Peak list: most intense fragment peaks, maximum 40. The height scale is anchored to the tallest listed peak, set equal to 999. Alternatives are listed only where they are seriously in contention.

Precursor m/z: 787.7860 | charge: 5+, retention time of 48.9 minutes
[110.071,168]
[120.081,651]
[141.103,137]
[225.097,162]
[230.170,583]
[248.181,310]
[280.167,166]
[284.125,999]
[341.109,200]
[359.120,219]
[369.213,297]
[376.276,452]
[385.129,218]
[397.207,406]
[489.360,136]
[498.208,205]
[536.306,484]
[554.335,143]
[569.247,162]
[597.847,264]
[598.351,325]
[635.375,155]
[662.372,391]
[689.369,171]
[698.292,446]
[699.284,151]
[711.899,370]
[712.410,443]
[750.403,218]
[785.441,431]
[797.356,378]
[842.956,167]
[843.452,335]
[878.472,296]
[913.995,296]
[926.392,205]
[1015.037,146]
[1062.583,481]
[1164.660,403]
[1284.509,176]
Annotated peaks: y1 +K[TMT6plex] at 376.276, y2 +C[Carbamidomethyl] at 536.306, y3 +V at 635.375, y4 +D at 750.403, y5 2+ +K[TMT6plex] at 554.335, y6 2+ +S at 597.847, y7 2+ +E at 662.372, y8 2+ +V at 711.899, y9 2+ +F at 785.441, y10 2+ +D at 842.956, y11 2+ +A at 878.472, y12 2+ +A at 913.995, y15 2+ +PSL at 1062.583, b2 +SH at 225.097, b3 +C[Carbamidomethyl] at 385.129, b4 +I at 498.208, b5 +A at 569.247, b6 +E at 698.292, b7 +V at 797.356, b8 +E at 926.392, b11 +NDE at 1284.509, b12-H2O 2+ at 699.284, int PAD at 284.125, int END-H2O at 341.109, int END at 359.120, int PSLA at 369.213, int PADL at 397.207, int ESK[TMT6plex]D at 689.369, imm H at 110.071, imm F at 120.081, tag ion at 230.170, y6 2+ isotope at 598.351, y10 2+ isotope at 843.452
Possible identities:
#1 SHC[Carbamidomethyl]IAEVENDEMPADLPSLAADFVESK[TMT6plex]DVC[Carbamidomethyl]K[TMT6plex] - 99%
Formula: C162[13C]8H270N40[15N]2O58S3 | Mass error: +2.4 ppm | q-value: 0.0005 | Protein match: Albumin (ALB, P02768)

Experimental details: Organism of origin: Homo sapiens. Sample conditions: material: vitreous humor. Protease for the digest: trypsin. Data were collected with HCD fragmentation on Orbitrap Exploris 480.